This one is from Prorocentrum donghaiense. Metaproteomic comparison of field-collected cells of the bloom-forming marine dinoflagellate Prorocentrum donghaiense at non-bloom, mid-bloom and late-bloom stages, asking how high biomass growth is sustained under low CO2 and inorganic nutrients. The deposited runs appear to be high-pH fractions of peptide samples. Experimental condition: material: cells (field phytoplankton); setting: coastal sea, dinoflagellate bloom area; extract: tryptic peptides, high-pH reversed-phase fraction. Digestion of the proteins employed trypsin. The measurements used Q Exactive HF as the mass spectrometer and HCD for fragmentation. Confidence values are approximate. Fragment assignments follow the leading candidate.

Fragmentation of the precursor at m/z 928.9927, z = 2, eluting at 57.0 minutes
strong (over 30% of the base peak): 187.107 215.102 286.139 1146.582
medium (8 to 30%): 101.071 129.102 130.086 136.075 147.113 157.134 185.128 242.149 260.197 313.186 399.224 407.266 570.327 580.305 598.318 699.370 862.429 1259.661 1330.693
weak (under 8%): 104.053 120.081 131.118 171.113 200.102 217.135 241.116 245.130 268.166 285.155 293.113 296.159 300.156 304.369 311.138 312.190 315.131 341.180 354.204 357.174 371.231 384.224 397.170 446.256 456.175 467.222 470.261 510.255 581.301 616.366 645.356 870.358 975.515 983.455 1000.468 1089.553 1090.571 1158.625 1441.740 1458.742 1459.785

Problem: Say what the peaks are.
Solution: 147.113 y1 | 260.197 y2 | 407.266 y3 | 570.327 y4 | 699.370 y5 | 862.429 y6 | 975.515 y7 | 1089.553 y8 | 1146.582 y9 | 1259.661 y10 | 1330.693 y11 | 215.102 b2 | 286.139 b3 | 399.224 b4 | 598.318 b6 | 129.102 y1-H2O | 130.086 y1-NH3 | 1441.740 y12-NH3 | 510.255 b5-NH3 | 580.305 b6-H2O | 187.107 a2 | 371.231 a4 | 157.134 internal-AL-CO | 171.113 internal-VA | 185.128 internal-AL | 200.102 internal-QA | 242.149 internal-LQ | 285.155 internal-LGN | 293.113 internal-YE | 311.138 internal-YF | 313.186 internal-ALQ | 384.224 internal-ALQA | 456.175 internal-YEY | 101.071 imm Q | 120.081 imm F | 136.075 imm Y

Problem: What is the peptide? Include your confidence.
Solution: DVALQALGNLYEYFLK
Chance of being right: 0.99

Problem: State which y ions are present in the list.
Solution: y1, y2, y3, y4, y5, y6, y7, y8, y9, y10 and y11.

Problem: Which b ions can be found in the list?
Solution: b2, b3, b4 and b6.